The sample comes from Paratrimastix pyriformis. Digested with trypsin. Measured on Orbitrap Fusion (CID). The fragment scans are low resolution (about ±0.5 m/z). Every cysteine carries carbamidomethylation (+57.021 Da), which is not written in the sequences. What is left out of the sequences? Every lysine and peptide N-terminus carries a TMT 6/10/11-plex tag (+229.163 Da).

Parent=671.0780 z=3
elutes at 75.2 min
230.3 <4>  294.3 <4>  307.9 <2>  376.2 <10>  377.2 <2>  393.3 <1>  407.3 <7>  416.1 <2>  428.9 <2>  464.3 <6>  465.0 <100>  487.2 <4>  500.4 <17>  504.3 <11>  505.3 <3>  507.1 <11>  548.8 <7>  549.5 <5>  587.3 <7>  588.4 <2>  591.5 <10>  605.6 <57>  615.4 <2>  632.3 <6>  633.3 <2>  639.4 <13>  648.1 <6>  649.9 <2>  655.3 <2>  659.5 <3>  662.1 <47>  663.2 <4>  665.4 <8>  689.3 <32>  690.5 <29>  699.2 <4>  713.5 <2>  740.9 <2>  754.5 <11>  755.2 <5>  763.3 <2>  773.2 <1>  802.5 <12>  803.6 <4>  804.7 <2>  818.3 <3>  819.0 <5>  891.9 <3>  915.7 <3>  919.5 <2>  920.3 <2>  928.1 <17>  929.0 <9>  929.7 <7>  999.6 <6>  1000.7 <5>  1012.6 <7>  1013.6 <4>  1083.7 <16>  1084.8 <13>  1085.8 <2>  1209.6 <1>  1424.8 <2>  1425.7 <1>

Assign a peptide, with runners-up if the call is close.
KPEDAPLLGQQK - confident

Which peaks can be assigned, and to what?
b_1++ (294.3); y_1 (376.2); y_1 iso1 (377.2); b_3++ (407.3); b_4++ (465.0); y_2-NH3 (487.2); b_5++ (500.4); y_2 (504.3); y_2 iso1 (505.3); y_7++ (507.1); b_6++ (548.8); b_1 (587.3); b_1 iso1 (588.4); b_7++ (605.6); y_3-NH3 (615.4); y_3 (632.3); y_3 iso1 (633.3); b_8++ (662.1); p-H2O+++ (665.4); y_4 (689.3); b_10++ (754.5); y_5 (802.5); y_5 iso1 (803.6); b_5 (999.6); b_5 iso1 (1000.7); y_7 (1012.6); y_7 iso1 (1013.6); y_8 (1083.7); y_8 iso1 (1084.8); b_7 (1209.6); y_11 (1424.8); y_11 iso1 (1425.7)

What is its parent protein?
protein-serine/threonine phosphatase (PAPYR_7188, A0ABQ8UDQ0), residues 770 to 781.